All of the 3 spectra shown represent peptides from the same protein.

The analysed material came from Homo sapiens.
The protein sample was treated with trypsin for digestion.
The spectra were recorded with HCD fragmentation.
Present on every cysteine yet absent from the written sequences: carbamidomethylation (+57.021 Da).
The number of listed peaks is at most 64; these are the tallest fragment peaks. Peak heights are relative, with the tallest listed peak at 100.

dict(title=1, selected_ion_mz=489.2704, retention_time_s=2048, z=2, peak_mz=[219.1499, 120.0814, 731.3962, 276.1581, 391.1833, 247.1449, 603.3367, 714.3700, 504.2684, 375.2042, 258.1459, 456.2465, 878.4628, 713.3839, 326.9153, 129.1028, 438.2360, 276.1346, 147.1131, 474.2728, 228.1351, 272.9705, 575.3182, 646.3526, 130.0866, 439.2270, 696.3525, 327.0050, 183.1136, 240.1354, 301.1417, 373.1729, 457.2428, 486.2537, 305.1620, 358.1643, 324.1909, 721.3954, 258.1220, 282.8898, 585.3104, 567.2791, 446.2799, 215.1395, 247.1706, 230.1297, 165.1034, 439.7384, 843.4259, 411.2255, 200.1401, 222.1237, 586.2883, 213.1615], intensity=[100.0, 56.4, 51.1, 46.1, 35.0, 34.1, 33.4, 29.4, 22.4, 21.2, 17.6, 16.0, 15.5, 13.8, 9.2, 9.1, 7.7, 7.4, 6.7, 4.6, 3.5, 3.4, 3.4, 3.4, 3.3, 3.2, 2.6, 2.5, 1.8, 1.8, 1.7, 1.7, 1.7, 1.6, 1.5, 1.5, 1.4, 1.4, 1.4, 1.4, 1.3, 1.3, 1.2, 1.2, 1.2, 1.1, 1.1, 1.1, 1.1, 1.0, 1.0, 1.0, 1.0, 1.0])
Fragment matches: 120.0814: imm. F, 129.1028: y1-H2O, 130.0866: y1-NH3, 147.1131: y1, 200.1401: int. QV-CO, 213.1615: int. VL, 219.1499: a2, 228.1351: int. QV, 247.1449: b2, 258.1459: y2-H2O, 276.1346: int. FQ, 276.1581: y2, 358.1643: int. LN[Deamidated]E, 373.1729: y3-H2O, 375.2042: b3, 391.1833: y3, 439.7384: y7++, 446.2799: a4, 456.2465: int. QVLN[Deamidated], 457.2428: b4-NH3, 474.2728: b4, 486.2537: y4-H2O, 504.2684: y4, 603.3367: y5, 713.3839: y6-H2O, 714.3700: y6-NH3, 731.3962: y6, 878.4628: y7
Peptide: VFQVLN[Deamidated]EK
How sure: near certain, 99%

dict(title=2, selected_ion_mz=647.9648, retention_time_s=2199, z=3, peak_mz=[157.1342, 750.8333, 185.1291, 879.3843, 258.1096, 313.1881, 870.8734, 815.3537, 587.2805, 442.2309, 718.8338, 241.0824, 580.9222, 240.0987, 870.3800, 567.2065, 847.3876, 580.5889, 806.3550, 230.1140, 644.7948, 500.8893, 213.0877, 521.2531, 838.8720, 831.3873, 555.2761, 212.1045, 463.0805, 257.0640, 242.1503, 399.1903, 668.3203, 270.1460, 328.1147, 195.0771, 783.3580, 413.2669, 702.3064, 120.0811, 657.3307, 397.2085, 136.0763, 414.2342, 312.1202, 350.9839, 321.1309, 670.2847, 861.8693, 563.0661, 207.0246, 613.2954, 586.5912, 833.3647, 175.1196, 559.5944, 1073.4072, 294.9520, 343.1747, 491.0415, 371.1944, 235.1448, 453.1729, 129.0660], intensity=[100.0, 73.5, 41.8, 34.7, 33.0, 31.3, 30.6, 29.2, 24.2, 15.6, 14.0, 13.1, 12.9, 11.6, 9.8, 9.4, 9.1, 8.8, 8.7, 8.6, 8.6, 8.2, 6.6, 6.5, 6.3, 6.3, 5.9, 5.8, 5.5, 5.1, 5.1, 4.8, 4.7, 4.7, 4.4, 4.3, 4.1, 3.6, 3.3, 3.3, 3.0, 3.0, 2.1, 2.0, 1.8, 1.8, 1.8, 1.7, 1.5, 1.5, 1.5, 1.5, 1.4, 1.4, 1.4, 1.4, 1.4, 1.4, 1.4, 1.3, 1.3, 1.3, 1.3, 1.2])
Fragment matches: 120.0811: imm. F, 136.0763: imm. Y, 157.1342: a2, 175.1196: y1, 185.1291: b2, 213.0877: int. PD, 230.1140: int. QE-CO, 240.0987: int. QE-H2O, 242.1503: int. IQ, 258.1096: int. QE, 313.1881: b3, 328.1147: int. PDD, 343.1747: int. DAR, 371.1944: int. IQE, 414.2342: a4, 442.2309: b4, 521.2531: y4, 555.2761: y9-CH4SO++, 586.5912: y14+++, 587.2805: y9++, 644.7948: y10++, 668.3203: y5, 670.2847: int. PDDARD, 702.3064: y11++, 718.8338: y12-CH4SO++, 750.8333: y12++, 783.3580: y13-CH4SO++, 806.3550: y13-H2O++, 815.3537: y13++, 831.3873: y6, 847.3876: y14-CH4SO++, 870.3800: y14-H2O++, 870.8734: y14-NH3++, 879.3843: y14++
Peptide: AIQEPDDARDYFQM[Oxidation]AR
How sure: near certain, 99%

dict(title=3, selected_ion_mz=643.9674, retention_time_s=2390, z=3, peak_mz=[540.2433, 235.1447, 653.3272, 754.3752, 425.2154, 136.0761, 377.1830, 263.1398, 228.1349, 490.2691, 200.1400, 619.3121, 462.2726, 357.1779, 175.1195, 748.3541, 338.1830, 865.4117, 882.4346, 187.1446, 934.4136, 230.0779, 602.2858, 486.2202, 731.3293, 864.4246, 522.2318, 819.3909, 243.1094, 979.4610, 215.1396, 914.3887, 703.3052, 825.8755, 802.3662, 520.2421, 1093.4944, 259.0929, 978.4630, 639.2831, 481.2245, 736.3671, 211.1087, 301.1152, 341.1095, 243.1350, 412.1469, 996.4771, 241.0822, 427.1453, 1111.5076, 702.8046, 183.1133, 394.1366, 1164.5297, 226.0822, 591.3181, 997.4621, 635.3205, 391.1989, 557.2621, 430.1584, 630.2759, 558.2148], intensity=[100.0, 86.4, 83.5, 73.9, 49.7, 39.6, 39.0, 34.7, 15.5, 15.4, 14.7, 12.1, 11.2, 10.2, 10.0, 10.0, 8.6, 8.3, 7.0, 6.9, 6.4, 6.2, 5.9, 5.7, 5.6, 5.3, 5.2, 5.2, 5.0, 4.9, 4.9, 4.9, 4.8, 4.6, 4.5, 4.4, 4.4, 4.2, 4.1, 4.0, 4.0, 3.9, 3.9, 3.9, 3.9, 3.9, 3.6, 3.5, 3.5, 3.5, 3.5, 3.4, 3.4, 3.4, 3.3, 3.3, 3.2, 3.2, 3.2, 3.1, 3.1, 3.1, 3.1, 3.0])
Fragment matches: 136.0761: imm. Y, 175.1195: y1, 187.1446: int. TL-CO, 200.1400: int. NL-CO, 215.1396: int. TL, 228.1349: int. NL, 230.0779: int. DN, 235.1447: a2, 241.0822: int. EE-H2O, 243.1094: int. NQ, 243.1350: int. LE, 259.0929: int. EE, 263.1398: b2, 301.1152: int. ADN, 338.1830: y2, 357.1779: int. NLE, 377.1830: b3, 425.2154: y3, 430.1584: int. EADN, 462.2726: a4, 486.2202: int. NLEE, 490.2691: b4, 522.2318: y4-H2O, 540.2433: y4, 591.3181: a5, 602.2858: b5-NH3, 619.3121: b5, 635.3205: y5-H2O, 653.3272: y5, 731.3293: b6-NH3, 736.3671: y6-H2O, 748.3541: b6, 754.3752: y6, 802.3662: b7-NH3, 819.3909: b7, 825.8755: y14-NH3++, 864.4246: y7-H2O, 865.4117: y7-NH3, 882.4346: y7, 934.4136: b8, 978.4630: y8-H2O, 979.4610: y8-H2O isotope, 996.4771: y8, 1093.4944: y9-H2O, 1111.5076: y9, 1164.5297: y10-H2O
Peptide: YVNLEEADNQTLDSYR
How sure: near certain, 99%

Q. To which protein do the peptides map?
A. Dual specificity protein kinase TTK (TTK, P33981).

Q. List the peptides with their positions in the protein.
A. AIQEPDDARDYFQMAR (121-136), VFQVLNEK (539-546), YVNLEEADNQTLDSYR (554-569).

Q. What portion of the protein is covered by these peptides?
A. They account for 40 of the protein's 857 residues (5%).